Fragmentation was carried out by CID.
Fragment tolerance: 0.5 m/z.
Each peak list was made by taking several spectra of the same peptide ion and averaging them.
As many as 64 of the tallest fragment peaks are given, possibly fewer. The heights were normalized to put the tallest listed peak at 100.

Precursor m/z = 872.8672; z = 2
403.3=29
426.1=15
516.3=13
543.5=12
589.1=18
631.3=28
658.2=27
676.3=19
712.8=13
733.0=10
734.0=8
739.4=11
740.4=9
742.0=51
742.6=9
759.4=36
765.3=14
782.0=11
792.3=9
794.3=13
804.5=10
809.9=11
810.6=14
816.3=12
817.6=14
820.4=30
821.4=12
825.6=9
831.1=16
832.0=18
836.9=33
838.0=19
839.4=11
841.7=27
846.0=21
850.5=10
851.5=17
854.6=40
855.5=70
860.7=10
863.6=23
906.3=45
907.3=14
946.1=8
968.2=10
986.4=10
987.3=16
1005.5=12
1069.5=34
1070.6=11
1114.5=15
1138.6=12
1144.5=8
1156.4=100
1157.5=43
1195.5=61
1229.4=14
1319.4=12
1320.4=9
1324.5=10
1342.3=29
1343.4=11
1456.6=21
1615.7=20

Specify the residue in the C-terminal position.
R = arginine.

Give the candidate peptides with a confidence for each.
{"FDYYSYM[Oxidation]QDINGGR": "high"}

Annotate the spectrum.
y_10 (1156.4), y_12^2 (742.0), y_8 (906.3), y_10 iso1 (1157.5), y_7 (759.4), y_9 (1069.5), y_4 (403.3), y_6 (631.3), b_5-18 (658.2), b_11 (1456.6), b_5 (676.3), b_4 (589.1), b_3 (426.1), b_8 (1114.5), y_8 iso1 (907.3), b_9 (1229.4), y_5 (516.3), y_11 (1319.4), y_9 iso1 (1070.6), b_6 (839.4), b_7 (986.4), b_10-18 (1324.5), y_11 iso1 (1320.4)

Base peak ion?
The peak at m/z 1156.4 is y_10: the last 10 residues (SYMQDINGGR), charge 1+.

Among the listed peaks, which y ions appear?
y4, y5, y6, y7, y8, y9, y10, y11 and y12.

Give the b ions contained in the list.
b3, b4, b5, b6, b7, b8, b9 and b11.